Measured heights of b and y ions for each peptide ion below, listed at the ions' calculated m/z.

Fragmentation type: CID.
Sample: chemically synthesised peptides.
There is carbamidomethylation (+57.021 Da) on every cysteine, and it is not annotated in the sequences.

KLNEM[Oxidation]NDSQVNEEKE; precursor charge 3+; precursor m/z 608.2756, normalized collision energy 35
- 203.10|1 = y_3²⁺
- 242.19|2 = b_2
- 243.14|1 = b_4²⁺
- 267.62|1 = y_4²⁺
- 276.16|15 = y_2
- 324.65|6 = y_5²⁺
- 356.23|6 = b_3
- 373.68|4 = b_6²⁺
- 374.18|18 = y_6²⁺
- 405.20|18 = y_3
- 431.19|23 = b_7²⁺
- 438.21|9 = y_7²⁺
- 474.71|52 = b_8²⁺
- 481.72|10 = y_8²⁺
- 485.27|5 = b_4
- 534.24|20 = y_4
- 539.24|62 = y_9²⁺
- 588.27|43 = b_10²⁺
- 632.31|9 = b_5
- 645.29|14 = b_11²⁺
- 648.28|100 = y_5
- 669.78|3 = y_11²⁺
- 709.81|20 = b_12²⁺
- 734.30|3 = y_12²⁺
- 746.35|7 = b_6
- 747.35|60 = y_6
- 774.34|44 = b_13²⁺
- 791.32|2 = y_13²⁺
- 838.38|60 = b_14²⁺
- 847.86|1 = y_14²⁺
- 861.38|16 = b_7
- 875.41|20 = y_7
- 948.41|12 = b_8
- 962.44|9 = y_8
- 1076.47|18 = b_9
- 1077.47|11 = y_9
- 1175.54|7 = b_10
- 1191.51|1 = y_10
- 1289.58|1 = b_11
- 1338.55|1 = y_11
- 1418.62|1 = b_12
- 1547.66|1 = b_13

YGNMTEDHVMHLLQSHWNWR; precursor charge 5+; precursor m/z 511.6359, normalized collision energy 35
- 175.12|2 = y_1
- 181.10|1 = y_2²⁺
- 221.09|10 = b_2
- 238.12|6 = y_3²⁺
- 331.16|6 = y_4²⁺
- 335.14|6 = b_3
- 338.49|1 = y_7³⁺
- 361.20|3 = y_2
- 376.19|2 = y_8³⁺
- 399.69|3 = y_5²⁺
- 413.88|9 = y_9³⁺
- 439.18|4 = b_11³⁺
- 443.21|4 = y_6²⁺
- 459.57|5 = y_10³⁺
- 466.18|4 = b_4
- 474.68|8 = b_8²⁺
- 475.24|12 = y_3
- 476.87|9 = b_12³⁺
- 503.25|11 = y_11³⁺
- 514.57|1 = b_13³⁺
- 536.27|6 = y_12³⁺
- 563.78|34 = y_8²⁺
- 567.22|1 = b_5
- 581.96|34 = y_13³⁺
- 589.73|34 = b_10²⁺
- 620.30|19 = y_14³⁺
- 620.32|19 = y_9²⁺
- 631.95|3 = b_16³⁺
- 658.26|30 = b_11²⁺
- 661.32|13 = y_4
- 663.32|39 = y_15³⁺
- 688.85|4 = y_10²⁺
- 693.98|1 = b_17³⁺
- 697.00|100 = y_16³⁺
- 714.81|4 = b_12²⁺
- 740.68|12 = y_17³⁺
- 754.37|6 = y_11²⁺
- 771.35|1 = b_13²⁺
- 778.69|1 = y_18³⁺
- 797.70|1 = y_19³⁺
- 798.38|2 = y_5
- 803.91|3 = y_12²⁺
- 811.29|1 = b_7
- 835.38|1 = b_14²⁺
- 878.89|1 = b_15²⁺
- 885.41|2 = y_6
- 948.35|1 = b_8
- 1013.47|1 = y_7
- 1044.99|1 = y_16²⁺
- 1126.55|1 = y_8
- 1178.46|1 = b_10
- 1190.52|1 = b_19²⁺

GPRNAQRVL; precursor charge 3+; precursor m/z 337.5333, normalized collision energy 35
- 132.10|22 = y_1
- 155.08|4 = b_2
- 156.09|1 = b_3²⁺
- 194.14|1 = y_3²⁺
- 213.12|7 = b_4²⁺
- 231.17|8 = y_2
- 248.63|31 = b_5²⁺
- 258.17|15 = y_4²⁺
- 293.69|68 = y_5²⁺
- 311.18|4 = b_3
- 312.66|24 = b_6²⁺
- 387.27|74 = y_3
- 390.71|44 = b_7²⁺
- 425.23|29 = b_4
- 428.76|32 = y_7²⁺
- 440.25|100 = b_8²⁺
- 477.29|4 = y_8²⁺
- 496.26|9 = b_5
- 515.33|55 = y_4
- 586.37|3 = y_5
- 624.32|1 = b_6
- 700.41|1 = y_6

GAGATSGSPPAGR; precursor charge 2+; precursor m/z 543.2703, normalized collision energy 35
- 175.12|1 = y_1
- 186.09|2 = b_3
- 232.14|3 = y_2
- 257.12|6 = b_4
- 292.66|1 = y_6²⁺
- 303.18|1 = y_3
- 321.17|1 = y_7²⁺
- 358.17|11 = b_5
- 364.69|1 = y_8²⁺
- 400.23|6 = y_4
- 415.21|2 = y_9²⁺
- 445.20|10 = b_6
- 450.73|2 = y_10²⁺
- 479.24|10 = y_11²⁺
- 497.28|100 = y_5
- 502.23|6 = b_7
- 514.76|1 = y_12²⁺
- 584.32|18 = y_6
- 589.26|24 = b_8
- 641.34|38 = y_7
- 686.31|3 = b_9
- 728.37|36 = y_8
- 783.36|1 = b_10
- 829.42|33 = y_9
- 854.40|4 = b_11
- 900.45|1 = y_10
- 911.42|1 = b_12
- 957.47|1 = y_11

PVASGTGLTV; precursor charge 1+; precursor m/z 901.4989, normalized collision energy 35
- 268.17|5 = b_3
- 332.22|1 = y_3
- 355.20|10 = b_4
- 389.24|1 = y_4
- 412.22|13 = b_5
- 490.29|7 = y_5
- 513.27|20 = b_6
- 547.31|14 = y_6
- 570.29|35 = b_7
- 634.34|44 = y_7
- 683.37|100 = b_8
- 705.38|43 = y_8
- 784.42|94 = b_9
- 804.45|2 = y_9

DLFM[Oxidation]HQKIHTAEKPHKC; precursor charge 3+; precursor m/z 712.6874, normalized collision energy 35
- 229.12|5 = b_2
- 271.13|1 = y_4²⁺
- 307.14|13 = y_2
- 335.18|2 = y_5²⁺
- 376.19|8 = b_3
- 435.22|2 = y_7²⁺
- 444.20|5 = y_3
- 485.74|8 = y_8²⁺
- 515.26|9 = b_8²⁺
- 523.22|7 = b_4
- 541.26|28 = y_4
- 554.27|21 = y_9²⁺
- 583.79|25 = b_9²⁺
- 610.81|20 = y_10²⁺
- 634.32|20 = b_10²⁺
- 660.28|30 = b_5
- 669.35|65 = y_5
- 669.83|65 = b_11²⁺
- 674.86|100 = y_11²⁺
- 734.36|19 = b_12²⁺
- 738.89|12 = y_12²⁺
- 788.34|13 = b_6
- 798.39|55 = y_6
- 798.40|55 = b_13²⁺
- 807.42|46 = y_13²⁺
- 846.93|15 = b_14²⁺
- 869.43|44 = y_7
- 880.94|10 = y_14²⁺
- 915.46|49 = b_15²⁺
- 916.43|18 = b_7
- 954.47|22 = y_15²⁺
- 970.48|44 = y_8
- 979.51|38 = b_16²⁺
- 1029.52|8 = b_8
- 1107.54|9 = y_9
- 1166.58|3 = b_9
- 1220.62|3 = y_10
- 1267.63|1 = b_10
- 1338.66|2 = b_11
- 1348.72|1 = y_11
- 1467.70|1 = b_12
- 1476.77|1 = y_12
- 1595.80|1 = b_13

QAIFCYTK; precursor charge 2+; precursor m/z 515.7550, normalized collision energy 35
- 147.11|2 = y_1
- 200.10|9 = b_2
- 248.16|9 = y_2
- 286.13|3 = y_4²⁺
- 313.19|9 = b_3
- 359.67|14 = y_5²⁺
- 411.22|22 = y_3
- 416.21|40 = y_6²⁺
- 460.26|33 = b_4
- 571.25|53 = y_4
- 620.29|1 = b_5
- 718.32|54 = y_5
- 783.35|23 = b_6
- 831.41|100 = y_6
- 884.40|7 = b_7
- 902.44|13 = y_7

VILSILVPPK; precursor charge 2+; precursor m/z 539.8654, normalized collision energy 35
- 213.16|11 = b_2
- 244.17|3 = y_2
- 277.19|1 = y_5²⁺
- 326.24|3 = b_3
- 333.73|1 = y_6²⁺
- 341.22|100 = y_3
- 413.28|2 = b_4
- 433.79|3 = y_8²⁺
- 440.29|25 = y_4
- 490.33|1 = y_9²⁺
- 526.36|6 = b_5
- 553.37|11 = y_5
- 639.44|19 = b_6
- 666.45|4 = y_6
- 738.51|65 = b_7
- 753.49|12 = y_7
- 835.57|1 = b_8
- 866.57|45 = y_8
- 932.62|1 = b_9
- 979.66|1 = y_9

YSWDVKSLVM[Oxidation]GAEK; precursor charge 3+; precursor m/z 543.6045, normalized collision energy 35
- 174.10|1 = y_3²⁺
- 251.10|11 = b_2
- 276.13|1 = y_5²⁺
- 276.16|1 = y_2
- 347.19|1 = y_3
- 382.20|2 = y_7²⁺
- 390.19|3 = b_6²⁺
- 404.21|8 = y_4
- 425.72|2 = y_8²⁺
- 437.18|4 = b_3
- 489.77|9 = y_9²⁺
- 490.25|9 = b_8²⁺
- 539.30|1 = y_10²⁺
- 551.25|6 = y_5
- 552.21|5 = b_4
- 596.82|18 = y_11²⁺
- 613.30|2 = b_10²⁺
- 650.32|12 = y_6
- 651.28|12 = b_5
- 677.33|3 = b_12²⁺
- 689.86|100 = y_12²⁺
- 733.37|41 = y_13²⁺
- 741.85|10 = b_13²⁺
- 763.40|6 = y_7
- 779.37|1 = b_6
- 850.43|6 = y_8
- 866.40|1 = b_7
- 978.53|1 = y_9
- 979.49|1 = b_8
- 1077.60|1 = y_10
- 1078.56|1 = b_9
- 1225.59|1 = b_10
- 1282.61|1 = b_11
- 1353.65|1 = b_12

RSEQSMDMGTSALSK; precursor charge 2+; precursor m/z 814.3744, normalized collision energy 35
- 234.14|6 = y_2
- 244.14|3 = b_2
- 332.19|2 = y_7²⁺
- 347.23|16 = y_3
- 373.18|13 = b_3
- 397.71|4 = y_8²⁺
- 418.27|12 = y_4
- 455.22|3 = y_9²⁺
- 483.19|3 = b_8²⁺
- 501.24|7 = b_4
- 505.30|14 = y_5
- 511.71|8 = b_9²⁺
- 562.23|10 = b_10²⁺
- 564.26|4 = y_11²⁺
- 588.27|20 = b_5
- 605.74|11 = b_11²⁺
- 606.35|14 = y_6
- 628.29|5 = y_12²⁺
- 641.26|7 = b_12²⁺
- 663.37|24 = y_7
- 719.31|31 = b_6
- 736.32|15 = y_14²⁺
- 794.41|78 = y_8
- 834.34|100 = b_7
- 909.43|13 = y_9
- 965.38|28 = b_8
- 1022.40|15 = b_9
- 1040.48|5 = y_10
- 1123.45|22 = b_10
- 1127.51|3 = y_11
- 1210.48|12 = b_11
- 1255.57|7 = y_12
- 1281.52|52 = b_12
- 1384.61|3 = y_13
- 1394.60|55 = b_13
- 1471.64|4 = y_14
- 1481.64|23 = b_14

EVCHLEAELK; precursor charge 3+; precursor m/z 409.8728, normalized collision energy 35
- 147.11|2 = y_1
- 195.12|1 = y_3²⁺
- 229.12|7 = b_2
- 230.64|7 = y_4²⁺
- 260.20|10 = y_2
- 263.61|1 = b_4²⁺
- 295.16|2 = y_5²⁺
- 351.71|6 = y_6²⁺
- 389.15|8 = b_3
- 389.24|8 = y_3
- 420.19|100 = b_7²⁺
- 420.23|100 = y_7²⁺
- 460.28|70 = y_4
- 484.71|3 = b_8²⁺
- 500.25|84 = y_8²⁺
- 526.21|1 = b_4
- 541.25|1 = b_9²⁺
- 589.32|7 = y_5
- 702.40|1 = y_6
- 768.33|1 = b_6